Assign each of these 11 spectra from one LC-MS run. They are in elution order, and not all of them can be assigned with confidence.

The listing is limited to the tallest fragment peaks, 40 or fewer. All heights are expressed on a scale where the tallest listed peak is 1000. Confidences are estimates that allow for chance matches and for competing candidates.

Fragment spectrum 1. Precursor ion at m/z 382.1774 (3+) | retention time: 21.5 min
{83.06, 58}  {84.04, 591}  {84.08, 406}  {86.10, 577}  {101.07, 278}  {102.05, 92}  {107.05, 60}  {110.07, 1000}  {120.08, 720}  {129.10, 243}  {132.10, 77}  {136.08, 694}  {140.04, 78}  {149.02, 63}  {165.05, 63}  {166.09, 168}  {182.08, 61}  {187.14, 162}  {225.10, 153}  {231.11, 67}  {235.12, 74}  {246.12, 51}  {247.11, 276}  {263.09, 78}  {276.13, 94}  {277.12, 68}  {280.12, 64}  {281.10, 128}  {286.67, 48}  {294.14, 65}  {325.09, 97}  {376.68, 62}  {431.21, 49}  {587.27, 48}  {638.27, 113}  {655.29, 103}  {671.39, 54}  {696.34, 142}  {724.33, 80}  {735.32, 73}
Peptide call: QYTPHSHQF (prob. 99%)
Mods: none
Molecular formula: C52H69N15O15
Error: +0.5 ppm
Species: Homo sapiens
Fragment annotation: 166.09 y1; 294.14 y2; 431.21 y3; 655.29 y5; 376.68 y6^2; 276.13 y2-H2O; 277.12 y2-NH3; 638.27 y5-NH3; 735.32 y6-NH3; 101.07 a1; 225.10 internal HS; 235.12 internal PH; 84.04 immonium Q-NH3; 110.07 immonium H; 120.08 immonium F; 136.08 immonium Y

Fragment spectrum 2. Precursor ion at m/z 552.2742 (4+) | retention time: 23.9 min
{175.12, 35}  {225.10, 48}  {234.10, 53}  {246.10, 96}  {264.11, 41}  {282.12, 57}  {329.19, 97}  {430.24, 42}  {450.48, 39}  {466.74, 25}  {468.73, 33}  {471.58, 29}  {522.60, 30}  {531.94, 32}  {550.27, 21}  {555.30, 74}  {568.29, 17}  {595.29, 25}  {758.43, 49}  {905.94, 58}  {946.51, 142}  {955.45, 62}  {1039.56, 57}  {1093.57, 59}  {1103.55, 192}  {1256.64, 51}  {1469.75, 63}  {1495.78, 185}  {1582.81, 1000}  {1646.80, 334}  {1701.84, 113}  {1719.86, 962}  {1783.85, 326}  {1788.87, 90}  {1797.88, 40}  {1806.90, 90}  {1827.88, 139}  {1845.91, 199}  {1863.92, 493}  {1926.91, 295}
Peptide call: unassigned

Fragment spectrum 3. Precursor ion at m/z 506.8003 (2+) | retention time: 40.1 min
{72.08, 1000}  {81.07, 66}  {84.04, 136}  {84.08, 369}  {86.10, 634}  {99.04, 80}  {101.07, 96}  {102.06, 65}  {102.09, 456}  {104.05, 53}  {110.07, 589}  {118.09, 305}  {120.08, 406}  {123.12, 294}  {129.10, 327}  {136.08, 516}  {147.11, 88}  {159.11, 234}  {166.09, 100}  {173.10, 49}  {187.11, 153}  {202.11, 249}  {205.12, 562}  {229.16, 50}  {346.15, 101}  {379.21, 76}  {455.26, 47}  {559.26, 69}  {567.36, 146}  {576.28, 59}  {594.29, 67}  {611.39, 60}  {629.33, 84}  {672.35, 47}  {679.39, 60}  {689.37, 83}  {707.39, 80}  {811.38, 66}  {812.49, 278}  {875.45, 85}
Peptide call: no confident match

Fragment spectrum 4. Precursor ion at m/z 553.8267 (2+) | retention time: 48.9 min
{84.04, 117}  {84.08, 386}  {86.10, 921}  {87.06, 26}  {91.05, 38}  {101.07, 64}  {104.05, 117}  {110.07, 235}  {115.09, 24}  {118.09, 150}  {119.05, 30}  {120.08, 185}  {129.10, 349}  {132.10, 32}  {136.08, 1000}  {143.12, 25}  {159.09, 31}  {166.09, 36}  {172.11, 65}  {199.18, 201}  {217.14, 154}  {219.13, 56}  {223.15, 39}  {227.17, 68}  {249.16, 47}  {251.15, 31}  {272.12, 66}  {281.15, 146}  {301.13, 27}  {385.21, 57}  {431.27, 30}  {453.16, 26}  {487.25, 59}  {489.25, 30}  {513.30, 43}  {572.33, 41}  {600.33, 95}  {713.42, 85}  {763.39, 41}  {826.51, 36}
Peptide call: ILSKDGVLYV (prob. 60%); else KKHYRLYV (prob. 5%)
Fragment annotation (top candidate): 118.09 y1; 281.15 y2; 227.17 b2; 713.42 b7; 199.18 a2; 272.12 internal DGV; 385.21 internal DGVL; 84.08 immonium K-NH3; 86.10 immonium L/I; 136.08 immonium Y

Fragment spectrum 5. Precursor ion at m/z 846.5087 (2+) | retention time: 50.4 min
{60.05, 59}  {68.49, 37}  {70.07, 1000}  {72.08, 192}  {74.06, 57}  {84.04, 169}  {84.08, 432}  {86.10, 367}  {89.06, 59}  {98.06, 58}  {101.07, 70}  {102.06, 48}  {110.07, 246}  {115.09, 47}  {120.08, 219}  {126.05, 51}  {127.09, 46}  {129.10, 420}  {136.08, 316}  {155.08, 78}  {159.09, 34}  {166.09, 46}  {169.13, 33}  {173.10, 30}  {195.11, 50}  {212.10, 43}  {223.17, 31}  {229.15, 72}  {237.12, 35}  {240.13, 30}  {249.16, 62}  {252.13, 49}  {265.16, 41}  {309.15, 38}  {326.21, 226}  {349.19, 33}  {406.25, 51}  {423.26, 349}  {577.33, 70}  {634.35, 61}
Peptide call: unknown

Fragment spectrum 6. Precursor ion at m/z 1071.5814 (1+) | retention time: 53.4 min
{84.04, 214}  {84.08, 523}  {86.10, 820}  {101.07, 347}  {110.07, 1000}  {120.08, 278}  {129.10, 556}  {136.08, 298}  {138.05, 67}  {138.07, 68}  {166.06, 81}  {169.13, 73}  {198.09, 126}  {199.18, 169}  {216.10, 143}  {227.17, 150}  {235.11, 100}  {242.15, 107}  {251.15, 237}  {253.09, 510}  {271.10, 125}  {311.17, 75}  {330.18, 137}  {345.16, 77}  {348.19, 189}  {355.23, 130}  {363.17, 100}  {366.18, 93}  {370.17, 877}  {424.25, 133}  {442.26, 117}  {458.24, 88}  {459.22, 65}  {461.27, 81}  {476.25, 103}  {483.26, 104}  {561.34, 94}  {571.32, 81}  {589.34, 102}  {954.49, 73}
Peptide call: ILQSFIHDV (prob. 99%)
Mods: none
Molecular formula: C50H78N12O14
Error: -1.8 ppm
Species: Homo sapiens
Fragment annotation: 370.17 y3; 483.26 y4; 227.17 b2; 355.23 b3; 442.26 b4; 589.34 b5; 954.49 b8; 424.25 b4-H2O; 571.32 b5-H2O; 199.18 a2; 561.34 a5; 198.09 internal QS-H2O; 216.10 internal QS; 235.11 internal SF; 242.15 internal LQ; 251.15 internal IH; 253.09 internal HD; 330.18 internal SFI-H2O; 345.16 internal QSF-H2O; 348.19 internal SFI; 363.17 internal QSF; 366.18 internal IHD; 476.25 internal LQSF; 84.04 immonium Q-NH3; 86.10 immonium L/I; 101.07 immonium Q; 110.07 immonium H; 120.08 immonium F

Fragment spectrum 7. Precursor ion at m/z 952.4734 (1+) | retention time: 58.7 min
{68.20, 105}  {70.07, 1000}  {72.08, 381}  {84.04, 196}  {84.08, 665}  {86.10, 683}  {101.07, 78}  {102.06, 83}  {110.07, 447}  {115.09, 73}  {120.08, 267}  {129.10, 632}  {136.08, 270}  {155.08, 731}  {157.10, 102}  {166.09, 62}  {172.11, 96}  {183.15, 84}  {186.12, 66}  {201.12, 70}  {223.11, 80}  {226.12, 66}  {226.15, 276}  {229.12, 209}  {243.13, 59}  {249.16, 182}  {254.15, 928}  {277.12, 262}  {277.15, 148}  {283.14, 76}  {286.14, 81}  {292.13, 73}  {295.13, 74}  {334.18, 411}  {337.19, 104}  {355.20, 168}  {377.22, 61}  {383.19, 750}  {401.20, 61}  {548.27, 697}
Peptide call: IYGAPGVEF (prob. 50%); else LYGAPGVEF (prob. 50%)
Fragment annotation (top candidate): 166.09 y1; 295.13 y2; 548.27 y5; 277.15 b2; 334.18 b3; 277.12 y2-H2O; 249.16 a2; 226.12 internal GAP; 254.15 internal PGV; 283.14 internal GAPG; 286.14 internal GVE; 292.13 internal YGA; 383.19 internal PGVE; 70.07 immonium P; 72.08 immonium V; 84.04 immonium E-H2O; 86.10 immonium L/I; 102.06 immonium E; 120.08 immonium F; 136.08 immonium Y

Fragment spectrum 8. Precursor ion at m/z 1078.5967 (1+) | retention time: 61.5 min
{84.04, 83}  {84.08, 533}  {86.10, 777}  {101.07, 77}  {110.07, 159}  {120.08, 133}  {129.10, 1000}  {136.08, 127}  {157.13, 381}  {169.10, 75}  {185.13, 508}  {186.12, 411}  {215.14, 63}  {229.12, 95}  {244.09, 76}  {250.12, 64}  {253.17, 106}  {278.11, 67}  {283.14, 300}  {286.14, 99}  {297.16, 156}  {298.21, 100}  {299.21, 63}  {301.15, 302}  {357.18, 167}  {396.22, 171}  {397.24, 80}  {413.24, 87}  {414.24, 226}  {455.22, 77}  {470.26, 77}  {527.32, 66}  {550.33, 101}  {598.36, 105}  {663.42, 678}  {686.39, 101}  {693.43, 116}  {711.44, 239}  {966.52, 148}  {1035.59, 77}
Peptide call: AIIDGKIFCV (prob. 90%)
Mods: none
Molecular formula: C50H83N11O13S
Error: +0.2 ppm
Species: Homo sapiens
Fragment annotation: 185.13 b2; 298.21 b3; 413.24 b4; 470.26 b5; 598.36 b6; 711.44 b7; 693.43 b7-H2O; 157.13 a2; 286.14 internal IDG; 299.21 internal GKI; 301.15 internal DGK; 414.24 internal IDGK; 84.08 immonium K-NH3; 86.10 immonium L/I; 120.08 immonium F

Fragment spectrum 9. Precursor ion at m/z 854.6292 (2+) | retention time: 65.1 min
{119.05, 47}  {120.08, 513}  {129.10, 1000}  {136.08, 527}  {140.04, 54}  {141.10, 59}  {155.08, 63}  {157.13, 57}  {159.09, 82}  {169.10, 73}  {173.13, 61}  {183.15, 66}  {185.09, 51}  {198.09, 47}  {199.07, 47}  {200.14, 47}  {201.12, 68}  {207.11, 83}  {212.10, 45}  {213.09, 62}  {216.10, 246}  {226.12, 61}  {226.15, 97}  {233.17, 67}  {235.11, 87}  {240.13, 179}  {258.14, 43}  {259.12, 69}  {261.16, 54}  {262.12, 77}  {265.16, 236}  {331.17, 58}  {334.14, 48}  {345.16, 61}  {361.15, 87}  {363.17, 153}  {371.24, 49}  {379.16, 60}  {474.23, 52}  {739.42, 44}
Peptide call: unassigned

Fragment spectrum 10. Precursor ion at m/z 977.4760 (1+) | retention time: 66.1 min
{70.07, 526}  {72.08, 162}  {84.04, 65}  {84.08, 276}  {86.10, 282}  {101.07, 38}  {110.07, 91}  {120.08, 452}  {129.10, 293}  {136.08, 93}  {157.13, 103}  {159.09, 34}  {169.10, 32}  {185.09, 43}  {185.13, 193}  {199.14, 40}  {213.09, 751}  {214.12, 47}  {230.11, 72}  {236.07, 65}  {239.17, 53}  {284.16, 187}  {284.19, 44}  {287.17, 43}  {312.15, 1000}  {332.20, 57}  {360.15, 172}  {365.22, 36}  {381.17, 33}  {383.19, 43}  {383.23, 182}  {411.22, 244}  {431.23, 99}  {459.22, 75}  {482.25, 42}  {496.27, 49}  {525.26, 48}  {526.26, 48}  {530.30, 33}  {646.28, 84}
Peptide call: ALFPDVVNC (prob. 90%)
Mods: none
Molecular formula: C44H68N10O13S
Error: -0.1 ppm
Species: Homo sapiens
Fragment annotation: 236.07 y2; 646.28 y6; 185.13 b2; 332.20 b3; 526.26 b5-H2O; 157.13 a2; 312.15 internal PDV; 360.15 internal FPD; 411.22 internal PDVV; 459.22 internal FPDV; 525.26 internal PDVVN; 70.07 immonium P; 72.08 immonium V; 86.10 immonium L/I; 120.08 immonium F

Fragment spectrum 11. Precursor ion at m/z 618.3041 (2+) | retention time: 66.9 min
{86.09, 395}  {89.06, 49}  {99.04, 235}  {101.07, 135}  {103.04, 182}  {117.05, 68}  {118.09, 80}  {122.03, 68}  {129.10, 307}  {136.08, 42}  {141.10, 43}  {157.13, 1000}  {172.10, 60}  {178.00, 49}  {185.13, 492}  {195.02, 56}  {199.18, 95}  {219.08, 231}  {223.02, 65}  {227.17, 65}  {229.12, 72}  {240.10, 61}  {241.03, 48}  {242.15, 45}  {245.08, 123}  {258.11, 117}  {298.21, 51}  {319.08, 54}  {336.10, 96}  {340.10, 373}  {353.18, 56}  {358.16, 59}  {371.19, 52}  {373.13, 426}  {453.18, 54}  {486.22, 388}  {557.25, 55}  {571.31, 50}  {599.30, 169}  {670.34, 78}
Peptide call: unassigned

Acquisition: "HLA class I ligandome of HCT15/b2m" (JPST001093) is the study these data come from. Taxon: Homo sapiens. Note that the peptides were measured with no protease digestion. MS instrument: Q Exactive.